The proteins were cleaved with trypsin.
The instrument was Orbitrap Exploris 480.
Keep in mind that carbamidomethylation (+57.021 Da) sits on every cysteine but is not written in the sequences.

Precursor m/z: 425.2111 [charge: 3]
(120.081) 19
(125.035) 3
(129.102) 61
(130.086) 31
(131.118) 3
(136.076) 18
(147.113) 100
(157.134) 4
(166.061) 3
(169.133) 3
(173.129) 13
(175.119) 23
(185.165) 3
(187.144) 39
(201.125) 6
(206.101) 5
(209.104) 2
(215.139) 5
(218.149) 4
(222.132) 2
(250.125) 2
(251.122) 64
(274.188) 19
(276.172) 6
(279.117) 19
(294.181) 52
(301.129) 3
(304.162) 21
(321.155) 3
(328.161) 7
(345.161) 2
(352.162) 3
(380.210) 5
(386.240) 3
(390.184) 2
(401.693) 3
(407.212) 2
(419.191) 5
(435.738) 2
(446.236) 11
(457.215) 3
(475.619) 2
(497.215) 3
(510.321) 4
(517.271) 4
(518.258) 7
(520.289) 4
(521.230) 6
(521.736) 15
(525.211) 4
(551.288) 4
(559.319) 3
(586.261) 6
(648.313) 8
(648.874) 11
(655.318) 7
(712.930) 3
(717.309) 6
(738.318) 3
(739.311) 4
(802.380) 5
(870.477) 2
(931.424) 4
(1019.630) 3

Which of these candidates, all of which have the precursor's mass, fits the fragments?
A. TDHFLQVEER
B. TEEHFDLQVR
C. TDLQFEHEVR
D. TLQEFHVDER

TLQEFHVDER, listed as D.

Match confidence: 99%
Peak assignments: y1+ = 175.119, y2+ = 304.162, y3+ = 419.191, y4+ = 518.258, y5+ = 655.318, y5++ = 328.161, y6+ = 802.380, y6++ = 401.693, y7+ = 931.424, b2+ = 215.139, y4-NH3++ = 251.122, y7-H2O++ = 457.215, y8-NH3++ = 521.736, a2+ = 187.144, int. HVD = 352.162, imm. F = 120.081